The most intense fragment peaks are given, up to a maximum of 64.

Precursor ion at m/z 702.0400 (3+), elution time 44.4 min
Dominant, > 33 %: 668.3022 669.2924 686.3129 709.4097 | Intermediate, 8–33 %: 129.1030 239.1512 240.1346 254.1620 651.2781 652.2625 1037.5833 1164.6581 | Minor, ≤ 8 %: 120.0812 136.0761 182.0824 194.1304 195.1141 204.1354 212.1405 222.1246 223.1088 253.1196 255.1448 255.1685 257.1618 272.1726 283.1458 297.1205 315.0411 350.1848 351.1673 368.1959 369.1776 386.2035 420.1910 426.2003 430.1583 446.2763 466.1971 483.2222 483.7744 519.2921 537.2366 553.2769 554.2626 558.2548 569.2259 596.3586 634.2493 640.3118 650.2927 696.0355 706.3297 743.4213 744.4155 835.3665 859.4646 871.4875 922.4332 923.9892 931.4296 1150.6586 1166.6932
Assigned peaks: 272.1726 is y2 +PR, 596.3586 is y5 +PNL, 743.4213 is y6 +F, 871.4875 is y7 +Q, 1164.6581 is y10 +PPV, 709.4097 is y12++ +PR, 859.4646 is y15++ +NAD, 923.9892 is y16++ +E, 257.1618 is b2 +QK, 386.2035 is b3 +E, 686.3129 is b6 +NAD, 254.1620 is y2-H2O, 255.1448 is y2-NH3, 239.1512 is b2-H2O, 240.1346 is b2-NH3, 368.1959 is b3-H2O, 369.1776 is b3-NH3, 483.2222 is b4-NH3, 553.2769 is b5-H2O, 554.2626 is b5-NH3, 668.3022 is b6-H2O, 669.2924 is b6-NH3, 922.4332 is b8-NH3, 696.0355 is precursor-NH3+++, 195.1141 is internal-PP, 430.1583 is internal-ENAD, 120.0812 is immonium F
Top candidate: QKENADPRPPVQFPNLPR with an M+1 precursor
How sure: good
Chemical formula: C93H147N29O27
Backbone bonds with an ion: 8 of 17
From protein: Protein DDI1 homolog 2 (DDI2, Q5TDH0)
Location: 76-93
Protein's organism: Homo sapiens

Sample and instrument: Sample organism: Homo sapiens. Digest: trypsin. Peptides were fragmented with HCD.